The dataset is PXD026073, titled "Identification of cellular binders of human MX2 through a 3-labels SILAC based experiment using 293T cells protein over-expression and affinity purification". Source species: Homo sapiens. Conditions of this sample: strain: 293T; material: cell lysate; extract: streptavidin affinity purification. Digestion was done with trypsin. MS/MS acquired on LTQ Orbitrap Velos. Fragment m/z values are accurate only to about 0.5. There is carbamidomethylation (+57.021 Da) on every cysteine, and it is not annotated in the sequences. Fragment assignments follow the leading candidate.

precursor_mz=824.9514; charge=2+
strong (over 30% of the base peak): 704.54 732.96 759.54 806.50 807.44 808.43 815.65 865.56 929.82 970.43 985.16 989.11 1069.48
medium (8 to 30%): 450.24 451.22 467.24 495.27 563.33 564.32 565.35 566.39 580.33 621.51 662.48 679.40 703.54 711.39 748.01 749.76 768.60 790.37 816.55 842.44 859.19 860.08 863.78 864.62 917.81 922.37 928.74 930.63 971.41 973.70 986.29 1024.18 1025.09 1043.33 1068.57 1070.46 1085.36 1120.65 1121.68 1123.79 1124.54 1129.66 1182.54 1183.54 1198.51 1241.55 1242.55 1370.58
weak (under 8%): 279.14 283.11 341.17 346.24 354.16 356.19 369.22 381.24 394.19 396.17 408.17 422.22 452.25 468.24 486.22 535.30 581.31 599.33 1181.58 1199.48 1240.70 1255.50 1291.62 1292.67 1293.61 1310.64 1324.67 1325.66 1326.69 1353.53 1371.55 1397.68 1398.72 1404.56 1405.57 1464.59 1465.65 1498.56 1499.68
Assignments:
y3	279.14
y4	394.19
y5	451.22
y6	564.32
y7	711.39
y8	842.44
y9	970.43
y10	1069.48
y10^2+	535.30
y11	1182.54
y12	1310.64
y13^2+	704.54
y14^2+	732.96
y15^2+	768.60
b5	467.24
b6	580.33
b7	679.40
b8	807.44
b11	1198.51
b13	1370.58
y12-18	1292.67
y15-18^2+	759.54
b5-17	450.24
b6-17	563.33
b7-17	662.48
b8-17	790.37
b10-17	1068.57
b11-17	1181.58
p-18^2+	815.65
y5 iso1	452.25
b5 iso1	468.24
y6 iso1	565.35
b6 iso1	581.31
b8 iso1	808.43
y9 iso1	971.41
y10 iso1	1070.46
y11 iso1	1183.54
b11 iso1	1199.48
b13 iso1	1371.55
Top hit: LAGPQLVQMFIGDGAK[Label:2H(4)]
Chance of being right: 0.99
Close rivals: none in contention
Modified residues: a SILAC label on K16
Precursor mass error: -4.5 ppm
Intensity explained: 53%
Backbone bonds with an ion: 13 of 15
Protein's organism: Homo sapiens